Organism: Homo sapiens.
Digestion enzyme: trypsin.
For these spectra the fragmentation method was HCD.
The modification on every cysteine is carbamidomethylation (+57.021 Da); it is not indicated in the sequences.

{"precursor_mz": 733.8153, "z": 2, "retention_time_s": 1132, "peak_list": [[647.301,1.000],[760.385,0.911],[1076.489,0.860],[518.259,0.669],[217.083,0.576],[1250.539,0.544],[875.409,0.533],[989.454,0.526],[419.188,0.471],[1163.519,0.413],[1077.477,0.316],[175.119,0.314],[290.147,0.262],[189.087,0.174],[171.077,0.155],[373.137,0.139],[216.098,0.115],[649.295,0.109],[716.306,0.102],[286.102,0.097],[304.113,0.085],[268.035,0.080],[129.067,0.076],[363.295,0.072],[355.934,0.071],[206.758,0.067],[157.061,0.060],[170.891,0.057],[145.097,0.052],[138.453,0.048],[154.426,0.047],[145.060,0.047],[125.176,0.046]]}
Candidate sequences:
1. TN(deam)SSSNDLEVEDR (very high)
Molecular formula: C56H91N17O29
Mass error: -0.6 ppm
Intensity explained: 83%
From protein: Spindle and kinetochore-associated protein 3 (SKA3, Q8IX90)
Species: Homo sapiens
Neutral mass: 1465.616 Da
Stretches of unproven order: T1-N2
Peak labels:
y1 175.119
y2 290.147
y3 419.188
y4 518.259
y5 647.301
y6 760.385
y7 875.409
y8 989.454
y9 1076.489
y10 1163.519
y11 1250.539
b2 217.083
b3 304.113
b3-H2O 286.102
b4-H2O 373.137
a2 189.087